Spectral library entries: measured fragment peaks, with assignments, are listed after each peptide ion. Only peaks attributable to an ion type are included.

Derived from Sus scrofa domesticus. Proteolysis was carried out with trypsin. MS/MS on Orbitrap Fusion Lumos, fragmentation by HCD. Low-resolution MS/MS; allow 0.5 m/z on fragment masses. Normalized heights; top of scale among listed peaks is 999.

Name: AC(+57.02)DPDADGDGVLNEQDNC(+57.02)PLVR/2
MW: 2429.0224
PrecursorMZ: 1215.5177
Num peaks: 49
175.2 264 y1
232.1 64 b2
256.1 79 y2-H2O
274.2 83 y2
347.1 150 b3
484.3 523 y4
485.3 190 y4 13C
541.3 80 b5-H2O
559.1 96 b5
630.2 244 b6
631.1 83 b6 13C
644.3 173 y5
727.2 107 b7-H2O
745.2 206 b7
746.1 94 b7 13C
758.3 301 y6
759.3 118 y6 13C
802.2 90 b8
873.3 258 y7
874.3 179 y7 13C
899.2 72 b9-H2O
917.2 164 b9
918.2 100 b9 13C
956.2 103 b10-H2O
974.2 97 b10
984.4 64 y8-NH3
1001.4 300 y8
1002.3 225 y8 13C
1042.7 999 y19^2
1055.3 118 b11-H2O
1073.3 227 b11
1074.3 185 b11 13C
1130.4 248 y9
1131.4 190 y9 13C
1186.4 147 b12
1227.5 70 y10-NH3
1244.4 520 y10
1245.4 447 y10 13C
1340.6 91 y11-NH3
1357.6 605 y11
1358.5 637 y11 13C
1439.6 82 y12-NH3
1513.6 300 y13
1514.6 316 y13 13C
1628.6 73 y14
1629.7 71 y14 13C
1685.7 275 y15
1686.6 326 y15 13C
1800.7 104 y16
Match probability: 99%